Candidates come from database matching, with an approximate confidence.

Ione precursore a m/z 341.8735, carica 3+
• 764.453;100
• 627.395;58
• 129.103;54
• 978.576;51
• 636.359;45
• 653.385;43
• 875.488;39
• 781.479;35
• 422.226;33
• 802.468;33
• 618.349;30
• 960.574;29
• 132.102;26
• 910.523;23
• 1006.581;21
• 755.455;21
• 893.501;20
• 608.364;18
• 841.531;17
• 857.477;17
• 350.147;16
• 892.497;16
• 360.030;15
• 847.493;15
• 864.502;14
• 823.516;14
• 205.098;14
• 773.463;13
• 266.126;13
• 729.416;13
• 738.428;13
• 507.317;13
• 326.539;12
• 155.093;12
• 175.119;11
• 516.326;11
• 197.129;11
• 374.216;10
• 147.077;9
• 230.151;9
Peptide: HQRITKQL
P(correct): 0.99
Other possibilities: nothing close
Molecular formula: C44H78N16O12 | Calculated mass: 1022.5985 Da | Mass error: +0.2 ppm | Explained intensity: 33% | Cleavages seen: 5 of 7 | From protein: Glycosyltransferase 8 domain-containing protein 2 (GLT8D2, Q9H1C3) | Position in protein: 240-247 | Organism: Homo sapiens | Measured neutral mass: 1022.599 Da | Residues the ladder does not order: H1-Q2, I4-T5
Annotated peaks: 132.10 = y(1), 266.13 = b(2), 422.23 = b(3), 636.36 = b(5), 764.45 = b(6), 618.35 = b(5)-H2O, 374.22 = b(6)-NH3++, 875.49 = b(7)-NH3, 608.36 = a(5)

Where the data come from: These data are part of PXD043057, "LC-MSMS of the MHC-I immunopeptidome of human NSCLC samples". The sample was taken from Homo sapiens. Sample details: material: lung tumor tissue; clinical group: non-small cell lung carcinoma; extract: MHC class I immunoprecipitation (W6/32), eluted peptides. There was no protease digestion in this experiment. These spectra were measured on orbitrap.